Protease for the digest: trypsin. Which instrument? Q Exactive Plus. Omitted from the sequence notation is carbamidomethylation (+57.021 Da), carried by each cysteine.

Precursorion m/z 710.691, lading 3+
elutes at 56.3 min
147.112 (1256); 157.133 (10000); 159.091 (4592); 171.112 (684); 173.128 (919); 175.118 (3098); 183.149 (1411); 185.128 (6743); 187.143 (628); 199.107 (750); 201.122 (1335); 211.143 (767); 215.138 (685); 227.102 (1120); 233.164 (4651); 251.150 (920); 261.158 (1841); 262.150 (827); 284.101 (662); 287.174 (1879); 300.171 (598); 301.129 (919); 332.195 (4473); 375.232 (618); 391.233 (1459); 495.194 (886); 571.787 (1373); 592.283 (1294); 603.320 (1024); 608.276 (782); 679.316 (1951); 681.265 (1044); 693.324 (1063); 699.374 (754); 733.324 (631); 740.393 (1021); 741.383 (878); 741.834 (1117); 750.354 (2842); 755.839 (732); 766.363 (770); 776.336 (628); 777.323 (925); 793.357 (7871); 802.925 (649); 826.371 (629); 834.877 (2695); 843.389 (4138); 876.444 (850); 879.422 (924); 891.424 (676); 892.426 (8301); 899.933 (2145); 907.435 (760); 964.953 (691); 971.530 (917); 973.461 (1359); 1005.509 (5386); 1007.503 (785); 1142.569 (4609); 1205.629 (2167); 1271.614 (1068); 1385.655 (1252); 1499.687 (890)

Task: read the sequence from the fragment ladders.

The neutral mass calculated from the precursor m/z 710.691 and charge 3+ is 2129.051 Da.

y ions, from the C-terminus, starting at water plus a proton (19.018):
y1 175.118: +156.100 = R
y2 262.150: +87.032 = S
y3 375.232: +113.082 = L/I
y5 592.283: +217.051 = a gap that fits C(+57.02) + G (order open)
y6 679.316: +87.033 = S
y7 793.357: +114.041 = N
y8 892.426: +99.069 = V
y9 1005.509: +113.083 = L/I
y10 1142.569: +137.060 = H
y11 1271.614: +129.045 = E
y12 1385.655: +114.041 = N
y13 1499.687: +114.032 = N
Remaining mass between the last y ion and MH+: 630.37 = an unread stretch

The b series goes from the N-terminus, and its starting value is a proton (1.007):
b2 185.128: +184.121 = a gap that fits A + L/I (order open)
b3 332.195: +147.067 = F

b 332.195 plus y 1499.687 differs from the neutral mass plus two protons by 299.18 = an unread stretch

These singly charged ions give only part of the sequence: {184.121}F{299.18}NNEHLVNS{217.051}LSR. I and L are not distinguished.

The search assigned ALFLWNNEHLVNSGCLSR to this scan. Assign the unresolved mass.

- AL: calculated 184.121, observed 184.121
- LW: calculated 299.163, observed 299.18
- GC[Carbamidomethyl]: calculated 217.052, observed 217.051
Whole peptide: calculated 2129.048 Da, measured 2129.051.

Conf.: very high, 99%
Fragment ions: y1 at 175.118; y2 at 262.150; y3 at 375.232; y5 at 592.283; y6 at 679.316; y7 at 793.357; y8 at 892.426; y9 at 1005.509; y10 at 1142.569; y10++ at 571.787; y11 at 1271.614; y12 at 1385.655; y12++ at 693.324; y13 at 1499.687; y13++ at 750.354; y14++ at 843.389; y15++ at 899.933; y16++ at 973.461; b2 at 185.128; b3 at 332.195; y7-NH3 at 776.336; y13-NH3++ at 741.834; y14-NH3++ at 834.877; y15-NH3++ at 891.424; y16-NH3++ at 964.953; a2 at 157.133; int(LS-CO) at 173.128; int(LS) at 201.122; int(LF-CO) at 233.164; int(HL) at 251.150; int(LF) at 261.158; int(LW) at 300.171; int(WN) at 301.129; int(NNEH) at 495.194; imm(W) at 159.091